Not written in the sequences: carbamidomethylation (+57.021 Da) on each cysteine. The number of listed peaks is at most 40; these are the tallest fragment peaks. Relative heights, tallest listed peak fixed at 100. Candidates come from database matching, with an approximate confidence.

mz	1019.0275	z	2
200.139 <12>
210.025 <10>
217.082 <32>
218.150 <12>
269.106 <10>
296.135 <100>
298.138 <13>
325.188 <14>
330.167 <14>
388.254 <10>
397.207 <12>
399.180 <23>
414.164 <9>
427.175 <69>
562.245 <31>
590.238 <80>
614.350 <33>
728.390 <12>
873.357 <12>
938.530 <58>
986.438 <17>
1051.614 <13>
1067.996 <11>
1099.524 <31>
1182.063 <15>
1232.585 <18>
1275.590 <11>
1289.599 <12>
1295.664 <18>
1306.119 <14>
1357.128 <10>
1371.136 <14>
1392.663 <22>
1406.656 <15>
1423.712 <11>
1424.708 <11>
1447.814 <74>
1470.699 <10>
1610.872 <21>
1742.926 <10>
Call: TGHMYPADILPLNPEAVAK 0.99
Modifications: none; Chemical formula: C92H145N23O27S; Calculated mass: 2036.0401 Da; Mass error: +0.2 ppm; Matched intensity: 73%; Order not fixed by the main ion series: T1-H3, P6-D8, P11-L12, P14-E15, A16-V17, A18-K19
Matched peaks: 200.139 is y2-H2O, 218.150 is y2, 269.106 is int HM, 296.135 is b3, 298.138 is int PEA, 325.188 is int PLN, 388.254 is y4, 397.207 is int PADI, 399.180 is a4, 427.175 is b4, 562.245 is a5, 590.238 is b5, 614.350 is y6, 728.390 is y7, 873.357 is b8, 938.530 is y9, 986.438 is b9, 1051.614 is y10, 1099.524 is b10, 1423.712 is b13, 1424.708 is b13 iso1, 1447.814 is y14, 1610.872 is y15

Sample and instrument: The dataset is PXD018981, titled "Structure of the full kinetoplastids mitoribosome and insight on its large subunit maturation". The study's record names Leishmania tarentolae and Trypanosoma cruzi cruzi. Peptides were produced with trypsin as the protease. Instrument for these spectra: Q Exactive.